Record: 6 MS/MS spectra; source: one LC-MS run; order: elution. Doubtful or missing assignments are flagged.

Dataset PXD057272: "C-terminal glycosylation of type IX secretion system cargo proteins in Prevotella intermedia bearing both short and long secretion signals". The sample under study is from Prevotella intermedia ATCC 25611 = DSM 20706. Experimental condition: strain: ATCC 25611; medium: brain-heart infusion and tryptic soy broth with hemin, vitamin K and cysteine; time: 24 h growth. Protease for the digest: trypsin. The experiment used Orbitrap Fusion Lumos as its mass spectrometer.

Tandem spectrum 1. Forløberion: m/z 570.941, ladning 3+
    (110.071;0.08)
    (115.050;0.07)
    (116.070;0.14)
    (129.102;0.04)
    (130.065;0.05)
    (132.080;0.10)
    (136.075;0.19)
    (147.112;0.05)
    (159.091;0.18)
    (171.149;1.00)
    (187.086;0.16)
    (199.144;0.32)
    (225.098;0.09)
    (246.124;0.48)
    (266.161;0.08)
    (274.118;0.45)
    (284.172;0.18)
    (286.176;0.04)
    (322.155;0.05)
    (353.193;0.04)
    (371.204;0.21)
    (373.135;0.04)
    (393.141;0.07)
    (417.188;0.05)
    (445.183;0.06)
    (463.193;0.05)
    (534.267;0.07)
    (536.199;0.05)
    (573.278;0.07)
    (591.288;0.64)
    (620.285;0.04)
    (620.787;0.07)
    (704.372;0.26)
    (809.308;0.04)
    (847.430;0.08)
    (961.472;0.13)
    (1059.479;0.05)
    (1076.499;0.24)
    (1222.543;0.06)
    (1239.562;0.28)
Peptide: VVSWYDNE[Methyl]IGYSHK (fairly confident, 90%)
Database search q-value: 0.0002; Observed mass: 1709.801 Da; Residues whose order the peaks leave open: none
Explained peaks:
    (110.071;0.08) <immonium H>
    (115.050;0.07) <unassigned>
    (116.070;0.14) <unassigned>
    (129.102;0.04) <y1-H2O>
    (130.065;0.05) <unassigned>
    (132.080;0.10) <unassigned>
    (136.075;0.19) <immonium Y>
    (147.112;0.05) <y1>
    (159.091;0.18) <immonium W>
    (171.149;1.00) <a2>
    (187.086;0.16) <unassigned>
    (199.144;0.32) <b2>
    (225.098;0.09) <internal SH>
    (246.124;0.48) <internal SW-CO>
    (266.161;0.08) <y2-H2O>
    (274.118;0.45) <internal SW>
    (284.172;0.18) <y2>
    (286.176;0.04) <b3>
    (322.155;0.05) <unassigned>
    (353.193;0.04) <y3-H2O>
    (371.204;0.21) <y3>
    (373.135;0.04) <internal DNE[Methyl]>
    (393.141;0.07) <internal YDN>
    (417.188;0.05) <unassigned>
    (445.183;0.06) <internal GYSH>
    (463.193;0.05) <unassigned>
    (534.267;0.07) <y4>
    (536.199;0.05) <internal YDNE[Methyl]>
    (573.278;0.07) <y5-H2O>
    (591.288;0.64) <y5>
    (620.285;0.04) <y10++>
    (620.787;0.07) <unassigned>
    (704.372;0.26) <y6>
    (809.308;0.04) <unassigned>
    (847.430;0.08) <y7>
    (961.472;0.13) <y8>
    (1059.479;0.05) <y9-NH3>
    (1076.499;0.24) <y9>
    (1222.543;0.06) <y10-NH3>
    (1239.562;0.28) <y10>

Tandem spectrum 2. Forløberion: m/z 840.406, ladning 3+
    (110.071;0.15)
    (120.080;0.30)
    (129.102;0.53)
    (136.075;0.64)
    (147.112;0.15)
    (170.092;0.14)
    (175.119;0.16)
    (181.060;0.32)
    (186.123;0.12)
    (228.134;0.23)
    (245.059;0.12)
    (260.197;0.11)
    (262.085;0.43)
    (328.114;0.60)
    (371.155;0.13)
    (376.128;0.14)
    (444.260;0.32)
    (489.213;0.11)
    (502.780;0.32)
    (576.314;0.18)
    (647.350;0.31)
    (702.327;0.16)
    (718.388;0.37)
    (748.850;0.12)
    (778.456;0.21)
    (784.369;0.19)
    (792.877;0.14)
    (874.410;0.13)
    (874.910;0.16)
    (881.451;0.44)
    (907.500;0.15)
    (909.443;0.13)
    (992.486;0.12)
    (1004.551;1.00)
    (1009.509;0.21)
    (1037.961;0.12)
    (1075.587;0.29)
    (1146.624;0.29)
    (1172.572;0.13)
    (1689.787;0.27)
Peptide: NM[Oxidation]NLNVKPGTDFYQYAAGGW[Oxidation]LK (leaning, 70%); alternatively other (doubtful, 30%)
Observed mass: 2518.196 Da
Explained peaks:
    (110.071;0.15) <unassigned>
    (120.080;0.30) <immonium F>
    (129.102;0.53) <y1-H2O>
    (136.075;0.64) <immonium Y>
    (147.112;0.15) <y1>
    (170.092;0.14) <unassigned>
    (175.119;0.16) <unassigned>
    (181.060;0.32) <unassigned>
    (186.123;0.12) <unassigned>
    (228.134;0.23) <internal NL>
    (245.059;0.12) <b2-NH3>
    (260.197;0.11) <y2>
    (262.085;0.43) <b2>
    (328.114;0.60) <unassigned>
    (371.155;0.13) <internal PGTD>
    (376.128;0.14) <b3>
    (444.260;0.32) <y3-H2O>
    (489.213;0.11) <b4>
    (502.780;0.32) <unassigned>
    (576.314;0.18) <y5>
    (647.350;0.31) <y6>
    (702.327;0.16) <b6>
    (718.388;0.37) <y7>
    (748.850;0.12) <unassigned>
    (778.456;0.21) <unassigned>
    (784.369;0.19) <unassigned>
    (792.877;0.14) <unassigned>
    (874.410;0.13) <unassigned>
    (874.910;0.16) <unassigned>
    (881.451;0.44) <y8>
    (907.500;0.15) <unassigned>
    (909.443;0.13) <y16++>
    (992.486;0.12) <y9-NH3>
    (1004.551;1.00) <unassigned>
    (1009.509;0.21) <y9>
    (1037.961;0.12) <unassigned>
    (1075.587;0.29) <unassigned>
    (1146.624;0.29) <unassigned>
    (1172.572;0.13) <y10>
    (1689.787;0.27) <y15>

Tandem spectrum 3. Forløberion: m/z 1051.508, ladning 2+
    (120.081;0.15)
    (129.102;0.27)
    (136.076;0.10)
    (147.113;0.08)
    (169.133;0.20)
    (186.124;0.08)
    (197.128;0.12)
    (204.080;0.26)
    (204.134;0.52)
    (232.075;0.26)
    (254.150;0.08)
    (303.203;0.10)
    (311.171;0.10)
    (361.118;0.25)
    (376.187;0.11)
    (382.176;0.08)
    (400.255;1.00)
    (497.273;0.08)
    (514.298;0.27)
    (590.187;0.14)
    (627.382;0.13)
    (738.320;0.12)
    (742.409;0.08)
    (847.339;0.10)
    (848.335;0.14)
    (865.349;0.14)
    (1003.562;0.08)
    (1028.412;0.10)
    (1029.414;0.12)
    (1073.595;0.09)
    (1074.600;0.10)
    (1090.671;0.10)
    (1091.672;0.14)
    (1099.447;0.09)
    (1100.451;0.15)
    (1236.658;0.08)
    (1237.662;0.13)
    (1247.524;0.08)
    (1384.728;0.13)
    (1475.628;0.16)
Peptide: C[Carbamidomethyl]AENDKFYAFLDINPVGK as its M+1 isotope (confident, 99%)
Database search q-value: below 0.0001; Observed mass: 2101.001 Da (M+1 peak); Residues whose order the peaks leave open: C1-A2, N4-D5, K6-F7, F10-L11
Explained peaks:
    (120.081;0.15) <immonium F>
    (129.102;0.27) <y1-H2O>
    (136.076;0.10) <immonium Y>
    (147.113;0.08) <y1>
    (169.133;0.20) <internal PV-CO>
    (186.124;0.08) <y2-H2O>
    (197.128;0.12) <internal PV>
    (204.080;0.26) <a2>
    (204.134;0.52) <y2>
    (232.075;0.26) <b2>
    (254.150;0.08) <internal PVG>
    (303.203;0.10) <y3>
    (311.171;0.10) <internal NPV>
    (361.118;0.25) <b3>
    (376.187;0.11) <internal FLD>
    (382.176;0.08) <internal FYA>
    (400.255;1.00) <y4>
    (497.273;0.08) <y5-NH3>
    (514.298;0.27) <y5>
    (590.187;0.14) <b5>
    (627.382;0.13) <y6>
    (738.320;0.12) <unassigned>
    (742.409;0.08) <y7>
    (847.339;0.10) <b7-H2O>
    (848.335;0.14) <b7-H2O iso1>
    (865.349;0.14) <b7>
    (1003.562;0.08) <unassigned>
    (1028.412;0.10) <b8>
    (1029.414;0.12) <b8 iso1>
    (1073.595;0.09) <y10>
    (1074.600;0.10) <y10 iso1>
    (1090.671;0.10) <unassigned>
    (1091.672;0.14) <unassigned>
    (1099.447;0.09) <b9>
    (1100.451;0.15) <b9 iso1>
    (1236.658;0.08) <y11>
    (1237.662;0.13) <y11 iso1>
    (1247.524;0.08) <unassigned>
    (1384.728;0.13) <unassigned>
    (1475.628;0.16) <unassigned>

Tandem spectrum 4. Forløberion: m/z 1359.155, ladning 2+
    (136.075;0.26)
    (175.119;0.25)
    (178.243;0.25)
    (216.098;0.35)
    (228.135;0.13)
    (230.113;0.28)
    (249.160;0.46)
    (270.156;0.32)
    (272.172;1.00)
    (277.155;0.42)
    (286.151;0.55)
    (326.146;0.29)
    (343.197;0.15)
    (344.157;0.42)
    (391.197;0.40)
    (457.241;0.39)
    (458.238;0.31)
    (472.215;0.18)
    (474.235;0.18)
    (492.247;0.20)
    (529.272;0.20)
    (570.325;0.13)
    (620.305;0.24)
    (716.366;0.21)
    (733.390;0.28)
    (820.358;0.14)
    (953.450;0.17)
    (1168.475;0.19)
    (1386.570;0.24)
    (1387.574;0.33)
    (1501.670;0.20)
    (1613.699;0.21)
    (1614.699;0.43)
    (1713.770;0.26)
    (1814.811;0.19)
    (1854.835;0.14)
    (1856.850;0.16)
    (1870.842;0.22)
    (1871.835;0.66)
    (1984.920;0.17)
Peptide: YINTQLLGTVN[Ammonia-loss]FSNWFGGYTGEPR (tentative, 40%); alternatively YINTQLLGTVNFSN[Ammonia-loss]WFGGYTGEPR (doubtful, 30%); alternatively other (doubtful, 30%)
Same sequence; the site is what is uncertain.
Observed mass: 2716.295 Da
Explained peaks for the first candidate:
    (136.075;0.26) <immonium Y>
    (175.119;0.25) <y1>
    (178.243;0.25) <unassigned>
    (216.098;0.35) <internal NT>
    (228.135;0.13) <internal IN>
    (230.113;0.28) <internal TQ>
    (249.160;0.46) <a2>
    (270.156;0.32) <unassigned>
    (272.172;1.00) <y2>
    (277.155;0.42) <b2>
    (286.151;0.55) <unassigned>
    (326.146;0.29) <internal NTQ-H2O>
    (343.197;0.15) <internal TQL>
    (344.157;0.42) <internal NTQ>
    (391.197;0.40) <b3>
    (457.241;0.39) <internal INTQ>
    (458.238;0.31) <y4>
    (472.215;0.18) <unassigned>
    (474.235;0.18) <b4-H2O>
    (492.247;0.20) <b4>
    (529.272;0.20) <unassigned>
    (570.325;0.13) <unassigned>
    (620.305;0.24) <b5>
    (716.366;0.21) <b6-NH3>
    (733.390;0.28) <b6>
    (820.358;0.14) <unassigned>
    (953.450;0.17) <unassigned>
    (1168.475;0.19) <unassigned>
    (1386.570;0.24) <unassigned>
    (1387.574;0.33) <unassigned>
    (1501.670;0.20) <unassigned>
    (1613.699;0.21) <unassigned>
    (1614.699;0.43) <y14>
    (1713.770;0.26) <y15>
    (1814.811;0.19) <y16>
    (1854.835;0.14) <unassigned>
    (1856.850;0.16) <unassigned>
    (1870.842;0.22) <unassigned>
    (1871.835;0.66) <y17>
    (1984.920;0.17) <y18>

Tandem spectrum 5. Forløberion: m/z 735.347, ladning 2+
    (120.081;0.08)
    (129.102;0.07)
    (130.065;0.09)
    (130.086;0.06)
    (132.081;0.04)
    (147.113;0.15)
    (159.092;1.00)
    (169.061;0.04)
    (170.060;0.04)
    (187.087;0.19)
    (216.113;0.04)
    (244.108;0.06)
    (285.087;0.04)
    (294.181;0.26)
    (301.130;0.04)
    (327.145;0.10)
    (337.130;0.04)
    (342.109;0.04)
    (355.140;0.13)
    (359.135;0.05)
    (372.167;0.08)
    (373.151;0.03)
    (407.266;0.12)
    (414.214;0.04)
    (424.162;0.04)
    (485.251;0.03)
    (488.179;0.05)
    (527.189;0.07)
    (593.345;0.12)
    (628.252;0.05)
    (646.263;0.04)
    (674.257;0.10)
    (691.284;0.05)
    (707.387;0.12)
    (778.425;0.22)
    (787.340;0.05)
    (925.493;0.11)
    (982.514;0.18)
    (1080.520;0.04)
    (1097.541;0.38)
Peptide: EGWN[Deamidated]GFANWLFK (confident, 99%)
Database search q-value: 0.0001; Observed mass: 1468.679 Da; Residues whose order the peaks leave open: E1-W3
Explained peaks:
    (120.081;0.08) <immonium F>
    (129.102;0.07) <y1-H2O>
    (130.065;0.09) <unassigned>
    (130.086;0.06) <y1-NH3>
    (132.081;0.04) <unassigned>
    (147.113;0.15) <y1>
    (159.092;1.00) <immonium W>
    (169.061;0.04) <b2-H2O>
    (170.060;0.04) <unassigned>
    (187.087;0.19) <unassigned>
    (216.113;0.04) <internal GW-CO>
    (244.108;0.06) <internal GW>
    (285.087;0.04) <unassigned>
    (294.181;0.26) <y2>
    (301.130;0.04) <internal NW>
    (327.145;0.10) <unassigned>
    (337.130;0.04) <unassigned>
    (342.109;0.04) <unassigned>
    (355.140;0.13) <b3-H2O>
    (359.135;0.05) <internal GWN[Deamidated]>
    (372.167;0.08) <internal ANW>
    (373.151;0.03) <b3>
    (407.266;0.12) <y3>
    (414.214;0.04) <internal NWL>
    (424.162;0.04) <unassigned>
    (485.251;0.03) <internal ANWL>
    (488.179;0.05) <b4>
    (527.189;0.07) <b5-H2O>
    (593.345;0.12) <y4>
    (628.252;0.05) <unassigned>
    (646.263;0.04) <unassigned>
    (674.257;0.10) <b6-H2O>
    (691.284;0.05) <unassigned>
    (707.387;0.12) <y5>
    (778.425;0.22) <y6>
    (787.340;0.05) <unassigned>
    (925.493;0.11) <y7>
    (982.514;0.18) <y8>
    (1080.520;0.04) <y9-NH3>
    (1097.541;0.38) <y9>

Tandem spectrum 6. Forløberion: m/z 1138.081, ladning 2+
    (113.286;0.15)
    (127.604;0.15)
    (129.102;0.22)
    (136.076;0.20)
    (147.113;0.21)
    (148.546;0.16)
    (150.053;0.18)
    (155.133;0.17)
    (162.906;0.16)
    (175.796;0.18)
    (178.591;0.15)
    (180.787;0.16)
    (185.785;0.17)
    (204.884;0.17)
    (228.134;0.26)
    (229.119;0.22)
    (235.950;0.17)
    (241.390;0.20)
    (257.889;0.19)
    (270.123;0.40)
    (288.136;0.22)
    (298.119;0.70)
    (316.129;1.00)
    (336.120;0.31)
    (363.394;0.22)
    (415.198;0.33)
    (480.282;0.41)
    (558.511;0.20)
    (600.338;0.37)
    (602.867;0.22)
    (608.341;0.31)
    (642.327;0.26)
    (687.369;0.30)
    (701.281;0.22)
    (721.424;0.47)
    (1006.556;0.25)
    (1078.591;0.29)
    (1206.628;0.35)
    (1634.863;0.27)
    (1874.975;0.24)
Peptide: [Acetyl]-SWVNINEALEADAVIQGYIK (tentative, 40%); alternatively other (tentative, 60%)
Observed mass: 2274.147 Da
Explained peaks:
    (113.286;0.15) <unassigned>
    (127.604;0.15) <unassigned>
    (129.102;0.22) <y1-H2O>
    (136.076;0.20) <immonium Y>
    (147.113;0.21) <y1>
    (148.546;0.16) <unassigned>
    (150.053;0.18) <unassigned>
    (155.133;0.17) <unassigned>
    (162.906;0.16) <unassigned>
    (175.796;0.18) <unassigned>
    (178.591;0.15) <unassigned>
    (180.787;0.16) <unassigned>
    (185.785;0.17) <unassigned>
    (204.884;0.17) <unassigned>
    (228.134;0.26) <internal NI>
    (229.119;0.22) <unassigned>
    (235.950;0.17) <unassigned>
    (241.390;0.20) <unassigned>
    (257.889;0.19) <unassigned>
    (270.123;0.40) <unassigned>
    (288.136;0.22) <a2>
    (298.119;0.70) <b2-H2O>
    (316.129;1.00) <b2>
    (336.120;0.31) <unassigned>
    (363.394;0.22) <unassigned>
    (415.198;0.33) <b3>
    (480.282;0.41) <y4>
    (558.511;0.20) <unassigned>
    (600.338;0.37) <unassigned>
    (602.867;0.22) <unassigned>
    (608.341;0.31) <y5>
    (642.327;0.26) <b5>
    (687.369;0.30) <y13-NH3++>
    (701.281;0.22) <unassigned>
    (721.424;0.47) <y6>
    (1006.556;0.25) <y9>
    (1078.591;0.29) <unassigned>
    (1206.628;0.35) <y11>
    (1634.863;0.27) <unassigned>
    (1874.975;0.24) <unassigned>